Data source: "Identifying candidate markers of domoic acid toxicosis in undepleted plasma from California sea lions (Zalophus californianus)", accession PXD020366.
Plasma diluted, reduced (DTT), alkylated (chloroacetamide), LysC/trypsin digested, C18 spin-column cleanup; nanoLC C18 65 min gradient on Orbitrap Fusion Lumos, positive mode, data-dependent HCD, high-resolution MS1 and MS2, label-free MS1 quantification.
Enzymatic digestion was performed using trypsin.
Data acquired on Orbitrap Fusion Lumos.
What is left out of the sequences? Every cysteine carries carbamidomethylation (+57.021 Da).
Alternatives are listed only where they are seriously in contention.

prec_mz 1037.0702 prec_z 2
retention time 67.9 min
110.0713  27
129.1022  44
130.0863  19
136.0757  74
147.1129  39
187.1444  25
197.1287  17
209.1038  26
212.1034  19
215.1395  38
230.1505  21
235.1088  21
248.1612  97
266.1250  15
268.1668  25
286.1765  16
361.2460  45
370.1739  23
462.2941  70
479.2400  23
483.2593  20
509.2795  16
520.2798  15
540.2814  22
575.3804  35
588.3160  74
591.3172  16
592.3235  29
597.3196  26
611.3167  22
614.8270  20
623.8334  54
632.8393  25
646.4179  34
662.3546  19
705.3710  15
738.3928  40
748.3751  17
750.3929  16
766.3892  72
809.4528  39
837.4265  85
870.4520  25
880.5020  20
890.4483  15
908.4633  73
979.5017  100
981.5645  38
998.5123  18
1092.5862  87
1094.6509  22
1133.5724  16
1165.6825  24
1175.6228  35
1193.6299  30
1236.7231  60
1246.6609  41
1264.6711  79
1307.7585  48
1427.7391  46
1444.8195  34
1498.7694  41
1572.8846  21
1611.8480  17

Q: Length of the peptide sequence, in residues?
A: Residue count: 22.

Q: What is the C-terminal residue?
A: It is lysine (K).

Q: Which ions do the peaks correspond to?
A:
147.1129 → y1
248.1612 → y2
361.2460 → y3
462.2941 → y4
575.3804 → y5
646.4179 → y6
981.5645 → y9
1094.6509 → y10
1165.6825 → y11
1236.7231 → y12
1307.7585 → y13
1444.8195 → y14
1572.8846 → y16
766.3892 → b9
837.4265 → b10
908.4633 → b11
979.5017 → b12
1092.5862 → b13
1193.6299 → b14
597.3196 → b14^2
1264.6711 → b15
632.8393 → b15^2
1427.7391 → b16
1498.7694 → b17
1611.8480 → b18
129.1022 → y1-18
130.0863 → y1-17
230.1505 → y2-18
212.1034 → b3-18
370.1739 → b5-18
483.2593 → b6-18
540.2814 → b7-18
611.3167 → b8-18
748.3751 → b9-18
890.4483 → b11-18
1175.6228 → b14-18
588.3160 → b14-18^2
1246.6609 → b15-18
623.8334 → b15-18^2
705.3710 → b16-18^2
738.3928 → a9
187.1444 → TL-28 internal
197.1287 → TL-18 internal
209.1038 → AH internal
215.1395 → TL internal
235.1088 → AY internal
266.1250 → GAH internal
268.1668 → AIT-18 internal
286.1765 → AIT internal
110.0713 → Imm-H
136.0757 → Imm-Y

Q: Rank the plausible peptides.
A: ASAGTLGAHAAAITAYALTLTK (99%)

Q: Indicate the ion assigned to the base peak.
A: The annotation at m/z 979.5017 is b12, which stands for the first 12 residues (ASAGTLGAHAAA), charge 1+.

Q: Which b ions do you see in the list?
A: b9, b10, b11, b12, b13, b14, b15, b16, b17 and b18.

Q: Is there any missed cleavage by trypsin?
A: None were missed.